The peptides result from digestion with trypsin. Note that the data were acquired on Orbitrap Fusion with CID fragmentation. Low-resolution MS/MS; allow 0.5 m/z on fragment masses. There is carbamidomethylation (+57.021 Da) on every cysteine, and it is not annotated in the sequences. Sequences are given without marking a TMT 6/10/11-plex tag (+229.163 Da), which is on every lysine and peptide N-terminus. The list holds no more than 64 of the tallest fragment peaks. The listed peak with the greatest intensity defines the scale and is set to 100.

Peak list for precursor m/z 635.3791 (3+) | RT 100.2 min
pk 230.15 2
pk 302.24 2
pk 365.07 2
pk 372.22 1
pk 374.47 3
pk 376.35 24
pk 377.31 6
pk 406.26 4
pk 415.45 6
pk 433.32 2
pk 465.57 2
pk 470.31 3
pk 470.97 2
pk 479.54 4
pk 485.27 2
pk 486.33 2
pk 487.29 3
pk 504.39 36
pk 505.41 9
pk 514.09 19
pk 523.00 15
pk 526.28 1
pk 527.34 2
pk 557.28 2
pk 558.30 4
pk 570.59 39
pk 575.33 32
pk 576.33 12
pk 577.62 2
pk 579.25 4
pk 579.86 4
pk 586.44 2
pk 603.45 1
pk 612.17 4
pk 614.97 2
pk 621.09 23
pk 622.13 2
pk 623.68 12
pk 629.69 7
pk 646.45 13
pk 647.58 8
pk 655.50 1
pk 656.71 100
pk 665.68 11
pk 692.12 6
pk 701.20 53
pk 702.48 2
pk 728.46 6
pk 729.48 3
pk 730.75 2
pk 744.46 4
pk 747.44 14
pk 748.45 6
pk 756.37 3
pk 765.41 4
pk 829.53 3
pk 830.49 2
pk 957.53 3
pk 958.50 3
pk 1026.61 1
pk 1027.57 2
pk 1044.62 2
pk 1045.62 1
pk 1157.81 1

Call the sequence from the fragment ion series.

Given a precursor m/z of 635.3791 and a charge of 3+, the neutral mass equals 1903.115 Da.

Take water plus a proton (19.018) as the start and read the y series from the C-terminus:
y1 376.35: +357.33 = K(+229.16)
y2 504.39: +128.04 = Q
y3 575.33: +70.94 = A
y4 646.45: +71.12 = A
y5 747.44: +100.99 = T
Interval from the last y ion to the full peptide (MH+): 1156.68 = an unresolved gap

b-ion ladder, read starting at the N-terminus, from a single proton (1.007):
b2 372.22: +371.21 = possibly A + A, after taking off the terminal +229.16
b4 586.44: +214.22 = tentatively D + V, or L/I + T, order unknown
b6 728.46: +142.02 = possibly A + A
b7 829.53: +101.07 = T
b8 957.53: +128.00 = Q
b9 1044.62: +87.09 = S

b 1044.62 plus y 747.44 differs from the neutral mass plus two protons by 113.07 = L/I

Sequence with mass gaps: <371.21><214.22><142.02>TQSLTAAQK. I and L are not distinguished.

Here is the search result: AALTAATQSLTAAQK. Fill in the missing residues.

371.21: [+229.1629]-AA, 371.237 by calculation
214.22: LT, 214.132 by calculation
142.02: AA, 142.074 by calculation
Peptide mass: 1903.114 Da (calculated).

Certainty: 99%
Assignments: y(1) at 376.35 | y(2) at 504.39 | y(3) at 575.33 | y(4) at 646.45 | y(5) at 747.44 | b(2) at 372.22 | b(4) at 586.44 | b(6) at 728.46 | b(7) at 829.53 | b(7)^2+ at 415.45 | b(8) at 957.53 | b(8)^2+ at 479.54 | b(9) at 1044.62 | b(9)^2+ at 523.00 | b(12)^2+ at 665.68 | b(13)^2+ at 701.20 | y(2)-H2O at 486.33 | y(2)-NH3 at 487.29 | y(3)-H2O at 557.28 | b(7)-H2O^2+ at 406.26 | b(8)-H2O^2+ at 470.31 | b(9)-H2O^2+ at 514.09 | b(10)-H2O^2+ at 570.59 | b(11)-H2O^2+ at 621.09 | b(12)-H2O^2+ at 656.71 | b(13)-H2O^2+ at 692.12 | y(1) isotope at 377.31 | y(2) isotope at 505.41 | y(3) isotope at 576.33 | y(5) isotope at 748.45 | b(7) isotope at 830.49 | b(9) isotope at 1045.62